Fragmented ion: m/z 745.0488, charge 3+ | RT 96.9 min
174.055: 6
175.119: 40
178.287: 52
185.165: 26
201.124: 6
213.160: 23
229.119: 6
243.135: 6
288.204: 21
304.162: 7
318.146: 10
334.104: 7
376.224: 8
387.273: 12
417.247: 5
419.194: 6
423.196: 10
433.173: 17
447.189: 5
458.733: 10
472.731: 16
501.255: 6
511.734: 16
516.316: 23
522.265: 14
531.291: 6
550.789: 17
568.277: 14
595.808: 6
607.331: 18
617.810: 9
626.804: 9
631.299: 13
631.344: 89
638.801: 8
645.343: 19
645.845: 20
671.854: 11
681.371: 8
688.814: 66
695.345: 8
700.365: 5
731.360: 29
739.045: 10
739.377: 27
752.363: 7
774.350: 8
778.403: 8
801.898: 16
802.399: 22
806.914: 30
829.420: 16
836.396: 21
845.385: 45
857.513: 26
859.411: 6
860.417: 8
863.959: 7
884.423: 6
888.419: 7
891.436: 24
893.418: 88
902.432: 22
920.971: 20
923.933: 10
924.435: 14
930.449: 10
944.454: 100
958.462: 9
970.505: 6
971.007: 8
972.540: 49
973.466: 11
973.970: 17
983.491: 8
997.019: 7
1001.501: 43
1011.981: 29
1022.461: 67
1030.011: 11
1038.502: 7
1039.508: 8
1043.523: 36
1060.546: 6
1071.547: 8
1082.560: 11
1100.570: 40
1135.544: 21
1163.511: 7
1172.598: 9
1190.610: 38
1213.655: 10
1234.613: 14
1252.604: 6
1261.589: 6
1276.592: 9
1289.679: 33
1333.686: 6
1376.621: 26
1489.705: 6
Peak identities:
175.12  y1
185.17  int VI-CO
201.12  int VE-CO
213.16  int VI
229.12  int VE
288.20  y2
318.15  int VW[Dioxidation]
334.10  int W[Dioxidation]D
387.27  y3
423.20  b7++
433.17  int VW[Dioxidation]D
447.19  int W[Dioxidation]DI
472.73  b8++
516.32  y4
522.27  b9++
595.81  y9++
631.30  b10++
631.34  y5
645.34  y10++
645.85  y10++ M+1
688.81  b11++
739.05  prec-H2O+++
739.38  prec-NH3+++
774.35  b6
801.90  b13++
802.40  b13++ M+1
845.39  b7
857.51  y7
859.41  b14++
923.93  b15++
924.44  b15++ M+1
944.45  b8
972.54  y8
973.47  b16++
973.97  b16++ M+1
1030.01  b17++
1043.52  b9
1172.60  y9-H2O
1190.61  y9
1261.59  b10
1289.68  y10
1376.62  b11
1489.71  b12
Candidate: MVEREEAVVW[Dioxidation]DILDEVIR [0.90]
Mods: dioxidation on W10
Molecular formula: C97H157N25O33S
Theoretical neutral mass: 2232.1096 Da
Cleavages seen: 12 of 17
Organism: Escherichia coli
Precursor neutral mass: 2232.125 Da
Order taken from the database: M1-E6

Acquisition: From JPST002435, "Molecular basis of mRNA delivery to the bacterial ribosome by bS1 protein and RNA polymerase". The sample was taken from Escherichia coli. Recorded for this sample: fraction: peptide SEC fraction 8. Digestion protease: trypsin. Recorded with HCD fragmentation (instrument: Orbitrap Fusion Lumos).